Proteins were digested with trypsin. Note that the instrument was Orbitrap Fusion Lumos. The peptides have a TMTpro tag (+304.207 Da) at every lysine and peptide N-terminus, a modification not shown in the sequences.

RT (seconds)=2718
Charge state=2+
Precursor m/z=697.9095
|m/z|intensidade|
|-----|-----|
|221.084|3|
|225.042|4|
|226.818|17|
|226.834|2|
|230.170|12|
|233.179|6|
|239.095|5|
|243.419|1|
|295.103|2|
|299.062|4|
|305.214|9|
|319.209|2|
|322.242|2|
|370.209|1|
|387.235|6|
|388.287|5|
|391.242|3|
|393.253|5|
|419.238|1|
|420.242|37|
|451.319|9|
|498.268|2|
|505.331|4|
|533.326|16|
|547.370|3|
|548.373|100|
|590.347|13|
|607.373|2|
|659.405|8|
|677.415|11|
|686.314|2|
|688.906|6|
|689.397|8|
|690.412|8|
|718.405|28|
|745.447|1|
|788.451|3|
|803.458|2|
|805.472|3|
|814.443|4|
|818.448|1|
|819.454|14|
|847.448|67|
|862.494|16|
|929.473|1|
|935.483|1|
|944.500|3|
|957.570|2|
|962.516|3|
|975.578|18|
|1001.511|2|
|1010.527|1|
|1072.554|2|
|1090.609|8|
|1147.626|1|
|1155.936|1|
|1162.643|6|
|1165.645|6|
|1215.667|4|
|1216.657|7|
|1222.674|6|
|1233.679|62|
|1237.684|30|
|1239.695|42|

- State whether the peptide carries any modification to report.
  No modification to report.

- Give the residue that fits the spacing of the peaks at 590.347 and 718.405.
  Taking the difference yields 128.058, in agreement with glutamine (Q), residue mass 128.059.

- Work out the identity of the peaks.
  548.373	y(2)+
847.448	b(5)+
420.242	b(1)+
718.405	b(4)+
975.578	y(6)+
533.326	b(2)+
862.494	y(5)+
819.454	a(5)+
590.347	b(3)+
677.415	y(3)+
305.214	intact tag
451.319	y(1)+
659.405	y(3)-H2O+
690.412	a(4)+
689.397	p-NH3++
688.906	p-H2O++
505.331	a(2)+
805.472	y(4)+
944.500	b(6)+
788.451	y(4)-NH3+
957.570	y(6)-H2O+

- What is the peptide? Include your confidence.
  DLGQEPK, 99%